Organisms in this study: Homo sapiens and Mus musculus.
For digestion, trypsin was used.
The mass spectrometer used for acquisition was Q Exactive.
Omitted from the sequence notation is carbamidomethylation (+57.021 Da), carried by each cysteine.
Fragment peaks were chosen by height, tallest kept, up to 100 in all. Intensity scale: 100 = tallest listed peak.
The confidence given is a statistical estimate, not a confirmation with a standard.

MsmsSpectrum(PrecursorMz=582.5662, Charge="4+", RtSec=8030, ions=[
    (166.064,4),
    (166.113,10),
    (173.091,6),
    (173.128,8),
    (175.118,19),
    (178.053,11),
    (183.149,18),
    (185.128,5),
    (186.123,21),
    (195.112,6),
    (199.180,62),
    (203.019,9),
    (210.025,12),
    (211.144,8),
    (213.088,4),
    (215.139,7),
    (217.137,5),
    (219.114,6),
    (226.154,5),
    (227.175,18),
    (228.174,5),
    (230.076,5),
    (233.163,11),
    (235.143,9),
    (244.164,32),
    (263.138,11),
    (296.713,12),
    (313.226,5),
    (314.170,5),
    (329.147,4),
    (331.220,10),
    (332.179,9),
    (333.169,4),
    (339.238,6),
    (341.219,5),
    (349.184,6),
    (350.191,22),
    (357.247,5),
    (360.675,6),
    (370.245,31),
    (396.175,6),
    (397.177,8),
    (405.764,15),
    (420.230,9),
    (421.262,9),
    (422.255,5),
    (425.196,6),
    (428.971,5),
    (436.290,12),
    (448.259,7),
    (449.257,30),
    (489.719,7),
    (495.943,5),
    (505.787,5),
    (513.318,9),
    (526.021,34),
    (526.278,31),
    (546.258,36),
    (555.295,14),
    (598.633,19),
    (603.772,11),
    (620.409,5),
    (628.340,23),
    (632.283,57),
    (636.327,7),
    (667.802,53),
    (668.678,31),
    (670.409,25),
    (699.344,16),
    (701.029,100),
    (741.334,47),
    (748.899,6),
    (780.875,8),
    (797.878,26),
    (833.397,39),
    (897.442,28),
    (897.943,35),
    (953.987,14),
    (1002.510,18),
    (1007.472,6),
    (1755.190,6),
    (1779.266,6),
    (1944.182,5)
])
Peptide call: LIPPLKALFAGDIEEMEERR (prob. 0.99)
Chemical formula: C104H171N27O31S; Calculated mass: 2326.2355 Da; Mass error: +0.1 ppm; Matched intensity: 59%; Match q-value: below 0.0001; Protein's organism: Homo sapiens
Explained peaks:
ion	m/z
y2++	166.113
y1	175.118
int(IP-CO)	183.149
int(AL)	185.128
int(PP)	195.112
a2	199.180
int(IP)	211.144
int(FA)	219.114
b2	227.175
y2	331.220
int(PLK)	339.238
y5++	360.675
y6++	425.196
int(PPLK)	436.290
y7++	489.719
y18++++	526.021
y8++	546.258
y15+++	598.633
y9++	603.772
int(PPLKAL)	620.409
y10++	632.283
y16+++	636.327
y11++	667.802
y17+++	668.678
y18+++	701.029
y12++	741.334
y13++	797.878
y14++	833.397
y15++	897.442
y15++ M+1	897.943
y16++	953.987
y17++	1002.510